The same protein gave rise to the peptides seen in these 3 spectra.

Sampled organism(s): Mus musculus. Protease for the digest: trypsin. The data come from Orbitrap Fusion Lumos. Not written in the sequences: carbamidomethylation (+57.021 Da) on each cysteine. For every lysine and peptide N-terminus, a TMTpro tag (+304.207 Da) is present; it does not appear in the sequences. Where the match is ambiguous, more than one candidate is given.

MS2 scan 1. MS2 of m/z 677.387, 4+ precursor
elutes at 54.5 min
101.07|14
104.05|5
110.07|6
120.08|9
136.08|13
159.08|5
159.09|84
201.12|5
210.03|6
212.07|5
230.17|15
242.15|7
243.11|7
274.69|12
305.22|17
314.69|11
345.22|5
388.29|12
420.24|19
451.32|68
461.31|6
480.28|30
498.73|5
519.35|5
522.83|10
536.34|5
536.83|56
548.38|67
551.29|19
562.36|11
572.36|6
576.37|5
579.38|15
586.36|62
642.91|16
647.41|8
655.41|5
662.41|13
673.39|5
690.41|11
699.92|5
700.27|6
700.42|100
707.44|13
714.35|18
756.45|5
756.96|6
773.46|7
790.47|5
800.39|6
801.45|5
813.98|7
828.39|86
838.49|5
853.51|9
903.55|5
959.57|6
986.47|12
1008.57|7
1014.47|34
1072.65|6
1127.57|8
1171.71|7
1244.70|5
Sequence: RGELAQLVIDLNNQMQQK
Est. probability: 0.99
Interpreted peaks: y1 at 451.32, y2 at 579.38, y3 at 707.44, y4 at 838.49, b1 at 461.31, b6 at 959.57, b6++ at 480.28, b7 at 1072.65, b7++ at 536.83, b8 at 1171.71, b8++ at 586.36, b9++ at 642.91, b10++ at 700.42, b11++ at 756.96, b12++ at 813.98, y2-NH3 at 562.36, y3-NH3 at 690.41, internal-QL at 242.15, internal-NQ at 243.11, Imm-Q at 101.07, Imm-M at 104.05, intact tag at 305.22

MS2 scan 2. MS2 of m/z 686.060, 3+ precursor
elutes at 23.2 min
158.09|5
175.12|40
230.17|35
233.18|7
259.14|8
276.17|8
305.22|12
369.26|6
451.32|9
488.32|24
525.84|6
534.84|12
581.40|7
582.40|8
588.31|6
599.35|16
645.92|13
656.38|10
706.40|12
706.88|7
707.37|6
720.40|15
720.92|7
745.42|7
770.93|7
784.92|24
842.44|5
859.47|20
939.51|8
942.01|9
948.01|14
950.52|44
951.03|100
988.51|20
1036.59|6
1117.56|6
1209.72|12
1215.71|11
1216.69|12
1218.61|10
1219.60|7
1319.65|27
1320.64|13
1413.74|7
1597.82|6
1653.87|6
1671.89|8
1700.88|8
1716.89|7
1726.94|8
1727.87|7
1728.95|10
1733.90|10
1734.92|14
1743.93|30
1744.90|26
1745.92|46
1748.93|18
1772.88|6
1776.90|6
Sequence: KTTEENQELVTR
Est. probability: 0.99
Interpreted peaks: y1 at 175.12, y2 at 276.17, y4 at 488.32, y6 at 745.42, y7 at 859.47, y8 at 988.51, y9 at 1117.56, y10 at 1218.61, y11 at 1319.65, b1++ at 369.26, b4++ at 534.84, b5++ at 599.35, b6++ at 656.38, b7++ at 720.40, b8++ at 784.92, y1-NH3 at 158.09, y2-NH3 at 259.14, y7-NH3 at 842.44, b4-H2O++ at 525.84, intact tag at 305.22

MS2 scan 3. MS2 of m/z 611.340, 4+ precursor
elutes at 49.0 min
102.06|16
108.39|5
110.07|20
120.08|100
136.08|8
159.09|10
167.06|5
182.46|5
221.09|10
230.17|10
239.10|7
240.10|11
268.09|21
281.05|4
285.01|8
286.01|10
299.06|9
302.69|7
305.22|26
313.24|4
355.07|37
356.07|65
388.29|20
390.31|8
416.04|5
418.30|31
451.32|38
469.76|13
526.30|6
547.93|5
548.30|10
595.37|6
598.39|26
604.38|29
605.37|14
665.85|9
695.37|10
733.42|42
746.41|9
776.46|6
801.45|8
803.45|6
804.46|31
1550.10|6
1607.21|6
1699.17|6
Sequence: LWEAFGDKCEFK
Est. probability: 0.99
Interpreted peaks: y1 at 451.32, y2 at 598.39, y7++ at 746.41, b1 at 418.30, b2 at 604.38, b3 at 733.42, b4 at 804.46, a1 at 390.31, Imm-E at 102.06, Imm-F at 120.08, Imm-W at 159.09, intact tag at 305.22

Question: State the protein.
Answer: Autophagy-related protein 16-1 (Atg16l1, Q8C0J2).

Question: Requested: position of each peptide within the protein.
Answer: RGELAQLVIDLNNQMQQK (103-120), KTTEENQELVTR (182-193), LWEAFGDKCEFK (348-359).

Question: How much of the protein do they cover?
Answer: 42 of 607 residues covered (7%).